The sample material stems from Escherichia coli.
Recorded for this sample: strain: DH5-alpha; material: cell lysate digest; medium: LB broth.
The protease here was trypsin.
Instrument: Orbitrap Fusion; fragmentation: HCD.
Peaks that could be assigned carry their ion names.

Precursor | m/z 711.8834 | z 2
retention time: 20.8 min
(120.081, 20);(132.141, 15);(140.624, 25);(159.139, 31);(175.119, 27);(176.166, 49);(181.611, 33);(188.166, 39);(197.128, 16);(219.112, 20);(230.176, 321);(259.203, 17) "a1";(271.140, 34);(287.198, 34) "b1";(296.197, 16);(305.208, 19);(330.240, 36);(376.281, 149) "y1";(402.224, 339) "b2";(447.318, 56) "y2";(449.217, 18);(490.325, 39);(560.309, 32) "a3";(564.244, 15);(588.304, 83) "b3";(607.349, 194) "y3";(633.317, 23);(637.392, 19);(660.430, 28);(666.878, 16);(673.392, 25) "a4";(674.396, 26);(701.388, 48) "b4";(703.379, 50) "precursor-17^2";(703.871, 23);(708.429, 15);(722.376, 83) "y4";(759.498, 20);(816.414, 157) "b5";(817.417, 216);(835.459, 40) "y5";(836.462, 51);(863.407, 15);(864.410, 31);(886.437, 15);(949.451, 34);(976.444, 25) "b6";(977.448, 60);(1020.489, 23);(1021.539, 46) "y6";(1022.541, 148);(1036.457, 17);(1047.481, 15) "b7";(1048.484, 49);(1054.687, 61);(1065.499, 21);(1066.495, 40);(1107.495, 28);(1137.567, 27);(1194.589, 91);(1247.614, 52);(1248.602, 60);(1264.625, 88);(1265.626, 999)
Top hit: [+229.1629]-GDWLDC[+57.0215]AK[+229.1629] 99%
Mass error: +10.1 ppm
Bond coverage: 7 of 7
From protein: ATP-dependent 6-phosphofructokinase isozyme 1 (pfkA, P0A797)
Observed mass: 1421.752 Da
Order not fixed by the main ion series: none